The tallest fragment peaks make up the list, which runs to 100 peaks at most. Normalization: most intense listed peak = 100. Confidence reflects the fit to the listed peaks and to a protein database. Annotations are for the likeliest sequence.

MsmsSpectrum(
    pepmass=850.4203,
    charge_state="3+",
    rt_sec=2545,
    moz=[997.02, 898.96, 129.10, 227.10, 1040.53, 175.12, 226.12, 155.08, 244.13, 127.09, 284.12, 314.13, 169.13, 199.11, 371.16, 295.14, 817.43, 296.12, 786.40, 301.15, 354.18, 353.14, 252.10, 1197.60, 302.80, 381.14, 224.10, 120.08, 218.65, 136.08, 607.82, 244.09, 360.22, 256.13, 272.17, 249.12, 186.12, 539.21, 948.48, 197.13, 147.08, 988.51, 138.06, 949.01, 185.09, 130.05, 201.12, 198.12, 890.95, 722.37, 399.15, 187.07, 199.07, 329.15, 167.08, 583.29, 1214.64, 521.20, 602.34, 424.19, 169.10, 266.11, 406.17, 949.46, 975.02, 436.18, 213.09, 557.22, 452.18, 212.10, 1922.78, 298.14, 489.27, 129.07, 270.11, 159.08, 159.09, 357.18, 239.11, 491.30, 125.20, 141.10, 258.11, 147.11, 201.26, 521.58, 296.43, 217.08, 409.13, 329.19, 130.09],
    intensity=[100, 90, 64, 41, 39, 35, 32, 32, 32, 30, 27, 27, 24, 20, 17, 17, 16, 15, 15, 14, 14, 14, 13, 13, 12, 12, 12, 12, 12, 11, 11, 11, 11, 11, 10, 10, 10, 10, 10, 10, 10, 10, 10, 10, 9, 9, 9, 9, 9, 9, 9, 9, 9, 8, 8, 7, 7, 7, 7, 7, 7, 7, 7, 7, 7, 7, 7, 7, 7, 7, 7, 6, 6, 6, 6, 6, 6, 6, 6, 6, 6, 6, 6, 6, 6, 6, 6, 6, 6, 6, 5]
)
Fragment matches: 120.08 = Imm-F | 159.08 = a_2 | 175.12 = y_1 | 187.07 = b_2 | 244.09 = b_3 | 256.13 = TPG internal | 266.11 = GPE-H2O internal | 270.11 = DGP internal | 284.12 = GPE internal | 296.12 = PES-H2O internal | 314.13 = PES internal | 354.18 = PQQ internal | 371.16 = GPES internal | 399.15 = DGPE internal | 452.18 = b_5-H2O | 539.21 = b_6-H2O | 557.22 = b_6 | 583.29 = PQQQT internal | 607.82 = y_11^2 | 722.37 = y_13^2 | 786.40 = y_14^2 | 817.43 = y_7 | 898.96 = y_16^2 | 948.48 = y_17^2 | 988.51 = y_18-NH3^2 | 997.02 = y_18^2 | 1040.53 = y_19^2 | 1197.60 = y_11-NH3 | 1214.64 = y_11
First choice: ADGPESPVPQQQTPGRSPFQNGVR (highly likely)
Modifications: none
Elemental formula: C108H169N35O37
Calculated mass: 2548.2419 Da
Error: -1.1 ppm
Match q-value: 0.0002
Precursor neutral mass: 2548.239 Da

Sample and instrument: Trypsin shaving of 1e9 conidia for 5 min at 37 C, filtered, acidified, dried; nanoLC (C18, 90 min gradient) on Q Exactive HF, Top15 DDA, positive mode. Proteins were subjected to digestion with trypsin. Instrument: Q Exactive HF.